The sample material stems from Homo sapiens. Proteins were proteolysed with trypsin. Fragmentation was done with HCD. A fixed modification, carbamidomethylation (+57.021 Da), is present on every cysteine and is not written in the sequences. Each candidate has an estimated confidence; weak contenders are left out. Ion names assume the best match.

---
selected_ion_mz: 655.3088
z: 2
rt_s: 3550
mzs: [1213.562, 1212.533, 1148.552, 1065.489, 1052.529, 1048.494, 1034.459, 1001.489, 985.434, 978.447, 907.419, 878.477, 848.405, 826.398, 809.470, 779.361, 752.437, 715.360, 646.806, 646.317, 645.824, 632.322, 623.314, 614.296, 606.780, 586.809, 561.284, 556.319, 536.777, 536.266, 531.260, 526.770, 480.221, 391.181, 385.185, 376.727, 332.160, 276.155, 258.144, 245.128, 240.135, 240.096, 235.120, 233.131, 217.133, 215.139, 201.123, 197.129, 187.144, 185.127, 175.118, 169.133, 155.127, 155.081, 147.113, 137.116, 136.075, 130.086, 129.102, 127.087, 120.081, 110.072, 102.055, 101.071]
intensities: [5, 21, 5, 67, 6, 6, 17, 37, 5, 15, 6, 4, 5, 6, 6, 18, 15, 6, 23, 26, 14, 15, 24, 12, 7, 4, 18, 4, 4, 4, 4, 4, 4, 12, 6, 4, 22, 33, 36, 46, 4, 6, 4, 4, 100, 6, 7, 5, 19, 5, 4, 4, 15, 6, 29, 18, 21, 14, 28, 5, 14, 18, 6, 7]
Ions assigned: 147.113 -> y1+ +K, 276.155 -> y2+ +E, 391.181 -> y3+ +D, 561.284 -> y5+ +GL, 632.322 -> y6+ +A, 779.361 -> y7+ +M(ox), 907.419 -> y8+ +Q, 978.447 -> y9+ +A, 1065.489 -> y10+ +S, 606.780 -> y11++ +F, 245.128 -> b2+ +PF, 332.160 -> b3+ +S, 531.260 -> b5+ +AQ, 1034.459 -> b10+, 129.102 -> y1-H2O+, 130.086 -> y1-NH3+, 258.144 -> y2-H2O+, 715.360 -> y7-CH4SO+, 1001.489 -> y10-CH4SO+, 1148.552 -> y11-CH4SO+, 385.185 -> b4-H2O+, 614.296 -> b6-CH4SO+, 217.133 -> a2+, 101.071 -> immonium Q, 102.055 -> immonium E, 120.081 -> immonium F
Top candidate: PFSAQM(ox)AGLDEK
Assignment confidence: confident, 99%
Not ruled out: none found
Molecular formula: C56H88N14O20S
Calculated mass: 1308.6020 Da
Matched intensity: 63%
Backbone bonds with an ion: 10 of 11
Source protein: Collagen alpha-2(V) chain (COL5A2, P05997)
Location: 190-201
Precursor neutral mass: 1308.603 Da
Order not fixed by the main ion series: G8-L9